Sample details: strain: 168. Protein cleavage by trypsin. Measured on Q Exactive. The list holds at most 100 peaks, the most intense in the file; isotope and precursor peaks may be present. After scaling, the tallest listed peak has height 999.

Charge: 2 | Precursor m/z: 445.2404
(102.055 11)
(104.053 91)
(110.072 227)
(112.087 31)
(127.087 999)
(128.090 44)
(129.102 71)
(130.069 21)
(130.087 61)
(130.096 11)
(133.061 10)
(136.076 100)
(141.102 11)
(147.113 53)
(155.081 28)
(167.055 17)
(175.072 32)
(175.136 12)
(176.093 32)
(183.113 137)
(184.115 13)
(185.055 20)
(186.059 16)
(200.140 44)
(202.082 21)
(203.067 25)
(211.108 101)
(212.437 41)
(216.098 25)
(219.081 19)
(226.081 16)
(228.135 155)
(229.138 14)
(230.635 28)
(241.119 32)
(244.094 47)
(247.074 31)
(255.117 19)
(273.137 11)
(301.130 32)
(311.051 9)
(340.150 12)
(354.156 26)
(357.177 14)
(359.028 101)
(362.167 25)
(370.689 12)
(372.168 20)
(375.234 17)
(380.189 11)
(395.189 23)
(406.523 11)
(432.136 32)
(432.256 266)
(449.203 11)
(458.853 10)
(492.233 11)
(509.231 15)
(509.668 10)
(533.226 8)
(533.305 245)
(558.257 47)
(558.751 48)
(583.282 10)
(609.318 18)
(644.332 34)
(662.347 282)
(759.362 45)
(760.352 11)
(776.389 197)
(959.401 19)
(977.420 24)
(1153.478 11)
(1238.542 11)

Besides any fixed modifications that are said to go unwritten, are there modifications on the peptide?
No reportable modification.

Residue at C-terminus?
Arginine, symbol R.

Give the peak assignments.
  102.055 imm E
  112.087 imm R-NH3
  200.140 a2
  211.108 b2-NH3
  228.135 b2
  229.138 b2 iso1
  340.150 b3-NH3
  357.177 b3
  375.234 y3
  380.189 y7-NH3²⁺
  432.256 y4
  533.305 y5
  644.332 y6-H2O
  662.347 y6
  759.362 y7-NH3
  776.389 y7

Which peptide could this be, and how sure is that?
LNETGSLR (confident)

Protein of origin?
Benzil reductase ((S)-benzoin forming) (yueD, O32099), residues 207 to 214.